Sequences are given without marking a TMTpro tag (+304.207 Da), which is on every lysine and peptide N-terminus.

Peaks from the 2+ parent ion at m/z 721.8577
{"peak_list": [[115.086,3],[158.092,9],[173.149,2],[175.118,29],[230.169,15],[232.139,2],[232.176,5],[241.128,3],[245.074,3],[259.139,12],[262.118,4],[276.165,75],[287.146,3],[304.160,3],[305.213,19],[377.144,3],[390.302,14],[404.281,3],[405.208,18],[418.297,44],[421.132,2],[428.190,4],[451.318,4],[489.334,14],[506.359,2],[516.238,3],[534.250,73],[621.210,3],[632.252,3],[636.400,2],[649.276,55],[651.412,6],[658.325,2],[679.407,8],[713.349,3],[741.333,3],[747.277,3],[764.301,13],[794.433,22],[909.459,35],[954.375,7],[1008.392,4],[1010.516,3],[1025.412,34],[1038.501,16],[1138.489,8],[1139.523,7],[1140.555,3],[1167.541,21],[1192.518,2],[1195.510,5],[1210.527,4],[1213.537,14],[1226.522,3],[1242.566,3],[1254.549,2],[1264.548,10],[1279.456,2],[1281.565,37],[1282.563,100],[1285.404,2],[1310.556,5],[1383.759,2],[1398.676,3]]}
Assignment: IAW(kyn)DDEETR
Match probability: 90%
Next best: none
Mods: oxidation to kynurenine on W3
Mass error: -0.1 ppm
Matched intensity: 66%
Bonds covered: 8 of 8
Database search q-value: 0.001
From protein: Propionyl-CoA carboxylase alpha chain, mitochondrial (Pcca, Q91ZA3)
Precursor neutral mass: 1441.701 Da
Interpreted peaks: y1 175.118; y2 276.165; y3 405.208; y4 534.250; y5 649.276; y6 764.301; y7 954.375; y8 1025.412; b1 418.297; b2 489.334; b3 679.407; b4 794.433; b5 909.459; b6 1038.501; b7 1167.541; y1-NH3 158.092; y2-NH3 259.139; y4-H2O 516.238; y5-NH3 632.252; y6-NH3 747.277; y8-NH3 1008.392; a1 390.302; a3 651.412; internal DE 245.074; internal AW(kyn) 262.118; internal AW(kyn)D 377.144; internal W(kyn)DD 421.132; intact tag 305.213

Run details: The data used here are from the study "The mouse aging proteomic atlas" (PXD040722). The sample analysed here came from Mus musculus. Sample details: strain: C57BL/6J; genotype: wild type; mixed in run: ages 6, 15, 24 and 30 months. Peptides were produced with trypsin as the protease. Measurements were performed with Orbitrap Fusion Lumos as the instrument.